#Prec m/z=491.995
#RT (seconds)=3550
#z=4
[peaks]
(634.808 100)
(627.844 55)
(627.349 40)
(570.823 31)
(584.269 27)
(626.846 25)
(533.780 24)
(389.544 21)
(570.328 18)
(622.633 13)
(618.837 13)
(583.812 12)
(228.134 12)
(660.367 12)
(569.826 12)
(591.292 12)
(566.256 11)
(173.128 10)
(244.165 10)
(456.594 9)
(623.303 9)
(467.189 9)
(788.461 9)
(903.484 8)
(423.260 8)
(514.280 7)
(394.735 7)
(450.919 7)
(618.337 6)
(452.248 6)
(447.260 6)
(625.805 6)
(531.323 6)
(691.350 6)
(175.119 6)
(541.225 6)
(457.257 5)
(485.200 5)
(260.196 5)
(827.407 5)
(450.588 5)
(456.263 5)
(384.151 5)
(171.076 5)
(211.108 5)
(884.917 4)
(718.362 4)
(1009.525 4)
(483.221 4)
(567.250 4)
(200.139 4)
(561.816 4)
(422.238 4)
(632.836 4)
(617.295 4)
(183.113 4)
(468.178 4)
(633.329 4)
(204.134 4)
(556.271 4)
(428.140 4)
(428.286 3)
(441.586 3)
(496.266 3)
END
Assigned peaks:
175.119	y1
384.151	int PDGN
394.735	y6^2+
452.248	y7^2+
483.221	b5
485.200	int PDGNT
531.323	y4
533.780	y8^2+
556.271	a6
566.256	b6-H2O
584.269	b6
591.292	y9^2+
622.633	y16^3+
625.805	y10-H2O^2+
634.808	y10^2+
660.367	y5
691.350	y11^2+
788.461	y6
827.407	y14^2+
884.917	y15^2+
903.484	y7
Candidate sequences:
- VPDGNTISDYDKEEVKR 99%
Mods: none
Calculated monoisotopic mass: 1963.9487 Da
Bond coverage: 13 of 16
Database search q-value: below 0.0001
Organism: Enterocloster hominis
Observed mass: 1963.951 Da
Order taken from the database: G4-N5, E14-K16

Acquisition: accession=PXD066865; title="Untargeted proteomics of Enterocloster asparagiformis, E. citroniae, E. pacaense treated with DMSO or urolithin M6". Sample conditions: material: cell lysate; treatment: vehicle (DMSO); time: 4 h. The protease used was trypsin. The experiment used Orbitrap Fusion as its mass spectrometer.